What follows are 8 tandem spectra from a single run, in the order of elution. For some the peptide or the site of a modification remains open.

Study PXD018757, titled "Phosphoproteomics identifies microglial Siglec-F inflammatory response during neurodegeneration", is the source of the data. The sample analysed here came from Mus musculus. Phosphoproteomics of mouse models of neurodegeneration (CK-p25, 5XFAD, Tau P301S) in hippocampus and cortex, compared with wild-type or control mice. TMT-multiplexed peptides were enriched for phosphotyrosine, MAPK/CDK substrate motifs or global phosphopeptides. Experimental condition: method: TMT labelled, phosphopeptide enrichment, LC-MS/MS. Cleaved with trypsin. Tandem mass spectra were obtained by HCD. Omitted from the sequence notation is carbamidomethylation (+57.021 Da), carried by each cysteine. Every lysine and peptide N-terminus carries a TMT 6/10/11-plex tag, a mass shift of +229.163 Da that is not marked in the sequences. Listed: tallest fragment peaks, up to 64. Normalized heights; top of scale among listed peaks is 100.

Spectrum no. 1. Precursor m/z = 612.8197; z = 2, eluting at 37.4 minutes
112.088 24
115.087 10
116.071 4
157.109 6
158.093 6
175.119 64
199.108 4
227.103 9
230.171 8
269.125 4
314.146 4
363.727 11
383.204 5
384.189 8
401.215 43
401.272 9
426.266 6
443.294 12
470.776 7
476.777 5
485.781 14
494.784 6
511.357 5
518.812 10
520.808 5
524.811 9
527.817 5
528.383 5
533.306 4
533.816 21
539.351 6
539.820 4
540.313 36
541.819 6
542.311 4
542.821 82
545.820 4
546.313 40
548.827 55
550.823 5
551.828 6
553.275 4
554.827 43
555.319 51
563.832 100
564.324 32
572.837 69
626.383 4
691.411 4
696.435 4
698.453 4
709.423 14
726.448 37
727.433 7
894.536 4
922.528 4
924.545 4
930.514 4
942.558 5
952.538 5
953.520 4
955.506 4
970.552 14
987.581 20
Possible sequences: {"GRIST[+79.9663]PER": 0.90}
Ion assignments: 175.119 y1; 401.215 y3; 443.294 b2; 157.109 y1-H2O; 158.093 y1-NH3; 383.204 y3-H2O; 384.189 y3-NH3; 426.266 b2-NH3; 539.351 b3-NH3; 626.383 b4-NH3; 726.448 b5-H3PO4; 363.727 b5-H3PO4^2; 952.538 b7-H3PO4; 476.777 b7-H3PO4^2; 528.383 a3; 563.832 p-H3PO4^2; 112.088 Imm-R-NH3; 230.171 tag ion

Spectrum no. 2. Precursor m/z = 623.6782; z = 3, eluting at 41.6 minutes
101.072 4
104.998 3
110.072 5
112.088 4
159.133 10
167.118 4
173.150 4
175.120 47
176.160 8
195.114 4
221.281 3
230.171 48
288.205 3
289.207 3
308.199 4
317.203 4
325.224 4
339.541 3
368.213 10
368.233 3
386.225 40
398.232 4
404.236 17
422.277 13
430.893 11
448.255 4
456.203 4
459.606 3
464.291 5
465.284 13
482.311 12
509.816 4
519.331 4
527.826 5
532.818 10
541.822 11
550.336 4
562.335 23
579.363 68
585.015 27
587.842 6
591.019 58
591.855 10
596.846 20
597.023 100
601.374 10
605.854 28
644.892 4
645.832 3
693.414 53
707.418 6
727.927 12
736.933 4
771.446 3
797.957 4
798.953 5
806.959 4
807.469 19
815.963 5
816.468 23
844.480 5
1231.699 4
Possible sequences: {"SS[+79.9663]PSKHQPPPIR": 0.95}
Ion assignments: 175.120 y1; 288.205 y2; 482.311 y4; 579.363 y5; 707.418 y6; 844.480 y7; 601.374 y8^2; 644.892 y9^2; 693.414 y10^2; 317.203 b1; 645.832 b7^2; 368.233 y3-NH3; 465.284 y4-NH3; 562.335 y5-NH3; 727.927 y11-H3PO4^2; 386.225 b2-H3PO4; 464.291 b5-H3PO4^2; 532.818 b6-H3PO4^2; 596.846 b7-H3PO4^2; 289.207 a1; 456.203 a2; 591.019 p-H3PO4^3; 167.118 int PP-CO; 195.114 int PP; 308.199 int PPI; 807.469 int PSKHQ; 101.072 Imm-Q; 110.072 Imm-H; 112.088 Imm-R-NH3; 230.171 tag ion

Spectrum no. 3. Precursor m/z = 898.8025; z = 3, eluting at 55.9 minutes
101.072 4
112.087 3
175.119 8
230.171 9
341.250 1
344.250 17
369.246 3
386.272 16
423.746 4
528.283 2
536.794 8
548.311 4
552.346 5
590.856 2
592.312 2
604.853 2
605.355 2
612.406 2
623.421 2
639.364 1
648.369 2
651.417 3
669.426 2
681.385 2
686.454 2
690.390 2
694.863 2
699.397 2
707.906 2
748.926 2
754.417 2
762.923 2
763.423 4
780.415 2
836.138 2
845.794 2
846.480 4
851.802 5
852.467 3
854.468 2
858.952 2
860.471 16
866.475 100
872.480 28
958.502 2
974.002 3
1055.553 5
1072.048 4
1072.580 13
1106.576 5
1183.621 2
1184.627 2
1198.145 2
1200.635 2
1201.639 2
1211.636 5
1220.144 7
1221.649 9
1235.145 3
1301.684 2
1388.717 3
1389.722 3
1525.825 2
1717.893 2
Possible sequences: {"RPS[+79.9663]VTQGTGLSTQPECGPKR": 0.75, "RPSVT[+79.9663]QGTGLSTQPECGPKR": 0.20}
Ion assignments, taking the likeliest candidate: 175.119 y1; 686.454 y4; 846.480 y5; 423.746 y5^2; 1072.580 y7; 536.794 y7^2; 1200.635 y8; 1301.684 y9; 1388.717 y10; 694.863 y10^2; 858.952 y14^2; 386.272 b1; 612.406 y3-NH3; 669.426 y4-NH3; 958.502 y6-NH3; 1055.553 y7-NH3; 528.283 y7-NH3^2; 1183.621 y8-NH3; 592.312 y8-NH3^2; 552.346 b3-H3PO4; 651.417 b4-H3PO4; 548.311 b9-H3PO4^2; 604.853 b10-H3PO4^2; 648.369 b11-H3PO4^2; 762.923 b13-H3PO4^2; 101.072 Imm-Q; 112.087 Imm-R-NH3; 230.171 tag ion; 605.355 b10-H3PO4^2+i; 763.423 b13-H3PO4^2+i; 1184.627 y8-NH3+i; 1201.639 y8+i; 1389.722 y10+i

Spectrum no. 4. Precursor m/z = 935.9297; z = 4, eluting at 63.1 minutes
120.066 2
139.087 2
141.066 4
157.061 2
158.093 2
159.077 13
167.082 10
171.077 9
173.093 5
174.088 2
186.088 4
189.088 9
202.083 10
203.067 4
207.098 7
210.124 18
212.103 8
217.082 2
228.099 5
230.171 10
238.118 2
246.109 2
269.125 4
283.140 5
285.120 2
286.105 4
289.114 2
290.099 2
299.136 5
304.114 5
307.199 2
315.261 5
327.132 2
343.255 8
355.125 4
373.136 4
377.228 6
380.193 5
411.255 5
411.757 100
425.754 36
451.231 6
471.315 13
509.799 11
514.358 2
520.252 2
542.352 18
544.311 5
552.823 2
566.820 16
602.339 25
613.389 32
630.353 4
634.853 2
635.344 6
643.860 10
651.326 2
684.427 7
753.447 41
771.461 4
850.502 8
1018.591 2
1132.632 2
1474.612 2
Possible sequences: {"IQAAAS[+79.9663]PPANATAASDTNAGDRGQTNNAASASASNST": 0.90}
Ion assignments: 120.066 y1; 207.098 y2; 343.255 b1; 471.315 b2; 542.352 b3; 613.389 b4; 684.427 b5; 189.088 y2-H2O; 304.114 y3-NH3; 753.447 b6-H3PO4; 850.502 b7-H3PO4; 1018.591 b9-H3PO4; 1132.632 b10-H3PO4; 315.261 a1; 514.358 a3; 228.099 int SAS-H2O; 246.109 int SAS; 283.140 int PAN; 289.114 int SNS; 380.193 int PPAN; 451.231 int PPANA; 230.171 tag ion

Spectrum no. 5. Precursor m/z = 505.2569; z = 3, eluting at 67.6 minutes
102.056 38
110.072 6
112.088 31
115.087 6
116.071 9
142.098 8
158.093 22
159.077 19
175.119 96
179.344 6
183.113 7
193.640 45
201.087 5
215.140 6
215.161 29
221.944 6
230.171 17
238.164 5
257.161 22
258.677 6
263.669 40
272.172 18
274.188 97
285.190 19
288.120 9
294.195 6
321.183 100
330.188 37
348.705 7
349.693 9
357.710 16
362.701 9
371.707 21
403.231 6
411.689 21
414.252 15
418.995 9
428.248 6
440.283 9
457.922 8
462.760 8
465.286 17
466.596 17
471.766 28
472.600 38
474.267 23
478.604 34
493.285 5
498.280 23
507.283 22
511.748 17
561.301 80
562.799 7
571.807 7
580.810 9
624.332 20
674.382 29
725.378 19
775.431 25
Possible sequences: {"RAS[+79.9663]DTLSAEVR": 0.99}
Ion assignments: 175.119 y1; 274.188 y2; 403.231 y3; 474.267 y4; 561.301 y5; 674.382 y6; 775.431 y7; 193.640 b1^2; 158.093 y1-NH3; 257.161 y2-NH3; 440.283 b2-NH3; 263.669 b3-H3PO4^2; 321.183 b4-H3PO4^2; 371.707 b5-H3PO4^2; 411.689 b5-H2O^2; 428.248 b6-H3PO4^2; 471.766 b7-H3PO4^2; 511.748 b7-H2O^2; 507.283 b8-H3PO4^2; 571.807 b9-H3PO4^2; 472.600 p-H3PO4^3; 159.077 int SA; 201.087 int AE; 215.140 int TL; 288.120 int SAE; 102.056 Imm-E; 112.088 Imm-R-NH3; 230.171 tag ion

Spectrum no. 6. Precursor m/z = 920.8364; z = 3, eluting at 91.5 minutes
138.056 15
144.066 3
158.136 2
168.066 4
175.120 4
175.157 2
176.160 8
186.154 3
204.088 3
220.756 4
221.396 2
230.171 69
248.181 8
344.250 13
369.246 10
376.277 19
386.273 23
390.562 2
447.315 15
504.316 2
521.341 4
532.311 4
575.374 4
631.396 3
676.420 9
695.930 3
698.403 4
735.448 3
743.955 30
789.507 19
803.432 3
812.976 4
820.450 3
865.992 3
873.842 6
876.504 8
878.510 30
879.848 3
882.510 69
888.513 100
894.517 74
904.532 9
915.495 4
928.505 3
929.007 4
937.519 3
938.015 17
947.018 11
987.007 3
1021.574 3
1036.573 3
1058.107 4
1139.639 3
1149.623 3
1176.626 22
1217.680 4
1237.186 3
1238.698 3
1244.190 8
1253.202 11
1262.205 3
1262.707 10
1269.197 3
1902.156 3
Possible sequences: {"RYPSSISSS[+79.9663]PQKDLTQAK": 0.70, "RYPSSIS[+79.9663]SSPQKDLTQAK": 0.15, "RYPSSISS[+79.9663]SPQKDLTQAK": 0.10}
Ion assignments, taking the likeliest candidate: 376.277 y1; 447.315 y2; 575.374 y3; 676.420 y4; 789.507 y5; 904.532 y6; 631.396 y7^2; 743.955 y9^2; 386.273 b1; 820.450 b5; 735.448 y9-NH3^2; 532.311 b2-NH3; 803.432 b5-NH3; 1176.626 b9-H3PO4; 937.519 b13-H3PO4^2; 521.341 a2; 698.403 int PQKD; 230.171 tag ion

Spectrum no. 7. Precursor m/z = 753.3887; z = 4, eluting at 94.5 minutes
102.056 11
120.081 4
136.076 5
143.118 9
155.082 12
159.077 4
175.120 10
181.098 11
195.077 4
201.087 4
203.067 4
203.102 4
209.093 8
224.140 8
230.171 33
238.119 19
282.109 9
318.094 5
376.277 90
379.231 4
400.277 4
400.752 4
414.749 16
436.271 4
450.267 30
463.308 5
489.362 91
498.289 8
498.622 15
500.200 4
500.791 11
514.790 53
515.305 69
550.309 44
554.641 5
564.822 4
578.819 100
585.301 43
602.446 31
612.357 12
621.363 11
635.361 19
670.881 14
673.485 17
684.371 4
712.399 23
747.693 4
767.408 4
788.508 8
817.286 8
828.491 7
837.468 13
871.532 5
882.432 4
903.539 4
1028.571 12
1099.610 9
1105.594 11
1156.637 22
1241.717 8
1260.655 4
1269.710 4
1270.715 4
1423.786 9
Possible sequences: {"RAAAASAAEAGIAT[+79.9663]PGTEDSDDALLK": 0.98}
Ion assignments: 376.277 y1; 489.362 y2; 602.446 y3; 673.485 y4; 788.508 y5; 903.539 y6; 1105.594 y8; 379.231 b6^2; 828.491 b7; 414.749 b7^2; 450.267 b8^2; 1028.571 b9; 514.790 b9^2; 1099.610 b10; 550.309 b10^2; 1156.637 b11; 578.819 b11^2; 1269.710 b12; 635.361 b12^2; 670.881 b13^2; 1423.786 b14-H3PO4; 712.399 b14-H3PO4^2; 1241.717 a12; 155.082 int PG; 159.077 int AS; 201.087 int AE; 203.067 int DS; 318.094 int DSD; 500.200 int PGTED; 102.056 Imm-E; 230.171 tag ion; 1270.715 b12+i

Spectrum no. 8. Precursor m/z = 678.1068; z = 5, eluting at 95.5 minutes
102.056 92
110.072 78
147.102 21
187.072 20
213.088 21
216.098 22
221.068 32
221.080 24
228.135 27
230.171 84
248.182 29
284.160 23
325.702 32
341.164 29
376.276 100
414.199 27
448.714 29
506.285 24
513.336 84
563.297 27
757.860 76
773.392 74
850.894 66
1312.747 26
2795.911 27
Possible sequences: {"M[+15.9949]NCS[+79.9663]PTSQIDNIGEEEMDASTTHHK": 0.75, "M[+15.9949]NCSPTS[+79.9663]QIDNIGEEEMDASTTHHK": 0.10}
Ion assignments, taking the likeliest candidate: 376.276 y1; 513.336 y2; 325.702 y3^2; 563.297 y8^2; 757.860 y11^2; 850.894 y13^2; 187.072 int GE; 216.098 int SQ; 228.135 int NI; 414.199 int PTSQ; 102.056 Imm-E; 110.072 Imm-H; 230.171 tag ion